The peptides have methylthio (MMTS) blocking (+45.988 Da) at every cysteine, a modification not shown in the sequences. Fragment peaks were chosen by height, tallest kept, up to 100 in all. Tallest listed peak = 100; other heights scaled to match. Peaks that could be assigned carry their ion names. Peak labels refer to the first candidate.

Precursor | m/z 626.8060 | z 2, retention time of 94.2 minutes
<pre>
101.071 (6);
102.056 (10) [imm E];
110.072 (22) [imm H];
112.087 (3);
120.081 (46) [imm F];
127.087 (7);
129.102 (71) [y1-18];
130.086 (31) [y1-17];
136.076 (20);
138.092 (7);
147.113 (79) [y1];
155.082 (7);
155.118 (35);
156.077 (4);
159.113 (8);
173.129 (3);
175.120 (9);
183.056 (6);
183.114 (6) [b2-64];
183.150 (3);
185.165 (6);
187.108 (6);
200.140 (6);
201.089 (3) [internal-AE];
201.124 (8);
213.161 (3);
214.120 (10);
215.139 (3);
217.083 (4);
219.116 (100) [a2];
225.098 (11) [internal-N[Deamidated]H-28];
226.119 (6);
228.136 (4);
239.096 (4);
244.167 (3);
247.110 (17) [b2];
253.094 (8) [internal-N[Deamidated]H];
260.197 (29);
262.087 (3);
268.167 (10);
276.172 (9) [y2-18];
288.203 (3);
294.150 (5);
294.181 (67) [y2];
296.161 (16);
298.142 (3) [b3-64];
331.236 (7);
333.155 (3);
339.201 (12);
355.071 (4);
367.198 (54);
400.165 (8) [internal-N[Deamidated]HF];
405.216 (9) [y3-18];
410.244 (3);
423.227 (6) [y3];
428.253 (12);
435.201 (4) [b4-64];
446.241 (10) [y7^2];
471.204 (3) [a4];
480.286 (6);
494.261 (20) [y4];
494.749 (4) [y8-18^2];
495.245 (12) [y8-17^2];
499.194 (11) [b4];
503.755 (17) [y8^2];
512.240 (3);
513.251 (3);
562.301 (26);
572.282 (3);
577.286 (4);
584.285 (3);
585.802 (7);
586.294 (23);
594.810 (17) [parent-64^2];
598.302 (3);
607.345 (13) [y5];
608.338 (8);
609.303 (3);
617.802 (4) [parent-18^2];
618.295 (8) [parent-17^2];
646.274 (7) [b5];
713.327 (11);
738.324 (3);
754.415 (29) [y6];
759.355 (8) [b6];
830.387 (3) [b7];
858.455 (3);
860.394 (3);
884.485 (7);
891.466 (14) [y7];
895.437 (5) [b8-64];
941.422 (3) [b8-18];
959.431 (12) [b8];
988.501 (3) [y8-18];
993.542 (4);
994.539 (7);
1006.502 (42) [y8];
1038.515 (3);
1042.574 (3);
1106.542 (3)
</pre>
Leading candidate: M[Oxidation]VN[Deamidated]HFIAEFK
Assignment confidence: 99%
Other candidates: none found
Mods: oxidation on M1 and deamidation on N3
Error: +1.3 ppm
Explained intensity: 61%
Source protein: Heat shock cognate 71 kDa protein (HSPA8, P11142)
Taxon: Homo sapiens
Precursor neutral mass: 1251.597 Da

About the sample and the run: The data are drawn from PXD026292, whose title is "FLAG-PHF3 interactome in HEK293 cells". Organism: Homo sapiens. Conditions of this sample: strain: HEK293T; material: cells (anti-FLAG immunoprecipitate); time: 48 h after transfection. The sample was digested using trypsin. Instrument used: Q Exactive. Fragmentation used: HCD.